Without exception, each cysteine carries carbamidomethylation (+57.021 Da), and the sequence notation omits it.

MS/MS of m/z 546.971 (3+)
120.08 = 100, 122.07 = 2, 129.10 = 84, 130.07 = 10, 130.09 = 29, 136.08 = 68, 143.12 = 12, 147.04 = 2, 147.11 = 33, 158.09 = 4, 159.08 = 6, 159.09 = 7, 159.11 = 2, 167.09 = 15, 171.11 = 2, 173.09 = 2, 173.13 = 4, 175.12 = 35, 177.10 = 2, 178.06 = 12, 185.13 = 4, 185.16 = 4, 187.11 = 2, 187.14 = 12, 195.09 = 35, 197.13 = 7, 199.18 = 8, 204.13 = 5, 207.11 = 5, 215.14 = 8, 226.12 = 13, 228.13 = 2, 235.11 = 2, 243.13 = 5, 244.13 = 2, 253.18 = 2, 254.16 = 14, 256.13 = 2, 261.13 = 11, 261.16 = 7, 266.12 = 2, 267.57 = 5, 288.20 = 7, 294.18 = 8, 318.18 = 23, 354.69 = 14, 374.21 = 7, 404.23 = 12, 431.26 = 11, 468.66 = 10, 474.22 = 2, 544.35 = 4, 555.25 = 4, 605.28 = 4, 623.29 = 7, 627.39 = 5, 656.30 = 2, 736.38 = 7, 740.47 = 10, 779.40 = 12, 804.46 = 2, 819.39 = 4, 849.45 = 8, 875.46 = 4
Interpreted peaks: y1+ = 147.11, y2+ = 261.16, y3+ = 318.18, y4+ = 431.26, y5+ = 544.35, y7+ = 804.46, b2+ = 195.09, b3+ = 266.12, b6+ = 623.29, b7+ = 736.38, y1-H2O+ = 129.10, y1-NH3+ = 130.09, y2-NH3+ = 244.13, y6-CH4SO+ = 627.39, y7-CH4SO+ = 740.47, b6-H2O+ = 605.28, a2+ = 167.09, int(IM(ox)L) = 374.21
First choice: GHADKNIVIM(ox)LIGNK
How sure: 99%
Modified residues: oxidation on M10
Elemental formula: C71H123N21O21S
Intensity explained: 38%
Cleavages seen: 10 of 14
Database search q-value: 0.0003
Order taken from the database: G1-H2, D4-N6, I9-M10

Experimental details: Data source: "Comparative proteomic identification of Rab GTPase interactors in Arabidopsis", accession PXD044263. The sample material stems from Arabidopsis thaliana. Sample conditions: strain: Col-0; material: roots; treatment: naphthyl acetic acid; dose: 5 µM; time: 3 days after treatment (17 days growth); medium: 0.3x Murashige and Skoog, 1% sucrose, liquid; extract: anti-GFP co-immunoprecipitation of crosslinked microsomes. The protease here was trypsin. Instrument of acquisition: Q Exactive.